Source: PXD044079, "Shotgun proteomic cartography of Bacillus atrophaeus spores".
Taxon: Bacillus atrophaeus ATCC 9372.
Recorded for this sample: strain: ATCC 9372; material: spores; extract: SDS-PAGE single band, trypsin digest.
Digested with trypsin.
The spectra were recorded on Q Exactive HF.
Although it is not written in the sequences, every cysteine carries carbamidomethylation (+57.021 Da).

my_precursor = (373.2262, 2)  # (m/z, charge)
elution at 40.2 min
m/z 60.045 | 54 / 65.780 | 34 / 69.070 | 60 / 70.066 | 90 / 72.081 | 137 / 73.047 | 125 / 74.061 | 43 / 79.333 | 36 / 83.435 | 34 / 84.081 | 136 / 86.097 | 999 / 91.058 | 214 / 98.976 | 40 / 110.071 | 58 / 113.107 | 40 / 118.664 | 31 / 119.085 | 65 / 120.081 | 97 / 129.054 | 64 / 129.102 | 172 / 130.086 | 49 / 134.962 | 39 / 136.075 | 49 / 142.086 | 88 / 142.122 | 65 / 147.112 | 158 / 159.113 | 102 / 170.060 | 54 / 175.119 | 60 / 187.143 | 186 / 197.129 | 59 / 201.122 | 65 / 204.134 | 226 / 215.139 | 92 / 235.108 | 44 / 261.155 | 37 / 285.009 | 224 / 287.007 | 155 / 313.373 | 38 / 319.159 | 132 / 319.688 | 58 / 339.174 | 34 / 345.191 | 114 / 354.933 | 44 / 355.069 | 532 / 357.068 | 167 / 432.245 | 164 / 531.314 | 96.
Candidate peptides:
- ITVIDGK 99%
Modifications: none
Formula: C33H60N8O11
Precursor mass error: -0.4 ppm
Order taken from the database: I1-T2
Peak assignments:
  72.081 imm. V
  74.061 imm. T
  84.081 imm. K-17
  86.097 imm. L/I
  129.102 y1-18
  130.086 y1-17
  147.112 y1
  187.143 a2
  197.129 b2-18
  201.122 internal-TV
  204.134 y2
  215.139 b2
  319.159 y3
  432.245 y4
  531.314 y5